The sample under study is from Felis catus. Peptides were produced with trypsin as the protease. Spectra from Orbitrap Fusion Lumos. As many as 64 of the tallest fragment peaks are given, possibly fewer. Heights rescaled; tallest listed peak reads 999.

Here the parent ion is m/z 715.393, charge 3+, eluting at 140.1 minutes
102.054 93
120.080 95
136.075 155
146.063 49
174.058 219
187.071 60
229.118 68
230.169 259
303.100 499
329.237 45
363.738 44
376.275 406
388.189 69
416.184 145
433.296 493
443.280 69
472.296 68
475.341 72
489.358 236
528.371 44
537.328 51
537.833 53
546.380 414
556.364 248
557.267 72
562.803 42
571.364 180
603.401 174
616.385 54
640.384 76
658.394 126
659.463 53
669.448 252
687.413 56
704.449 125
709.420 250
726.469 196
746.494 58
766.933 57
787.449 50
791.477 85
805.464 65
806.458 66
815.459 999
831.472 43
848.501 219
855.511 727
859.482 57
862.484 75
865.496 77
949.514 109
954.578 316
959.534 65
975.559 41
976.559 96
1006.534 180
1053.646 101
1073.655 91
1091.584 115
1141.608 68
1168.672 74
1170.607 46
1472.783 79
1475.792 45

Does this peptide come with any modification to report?
Yes. Present: acetylation on the N-terminus and a TMT 6/10/11-plex tag on K16.

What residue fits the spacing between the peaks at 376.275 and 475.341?
The gap comes to 99.066. The residue that fits is valine (V), residue mass 99.068.

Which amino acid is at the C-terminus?
Residue: lysine (K).

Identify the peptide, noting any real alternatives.
  [Acetyl]-MELVPDTSRPPLQYVK[TMT6plex] - 0.95

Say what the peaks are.
102.054	Imm-E
136.075	Imm-Y
146.063	a1
174.058	b1
230.169	tag ion
303.100	b2
376.275	y1
388.189	a3
416.184	b3
475.341	y2
537.328	y7++
537.833	y7++ M+1
557.267	PDTSR internal
709.420	y10++
766.933	y11++
806.458	y12-H2O++
815.459	y12++
1073.655	y7
Probably co-isolated: [TMT6plex]-VNIIGEVVDQGSTNLK[TMT6plex], charge 3, m/z 715.42; its peaks: b2 443.280, y2 489.358, b3 556.364, y3 603.401, b4 669.448, y4 704.449, b5 726.469, y5 791.477, y6 848.501, b6 855.511, b7 954.578, y7 976.559, b8 1053.646, y8 1091.584, b9 1168.672, y12 1475.792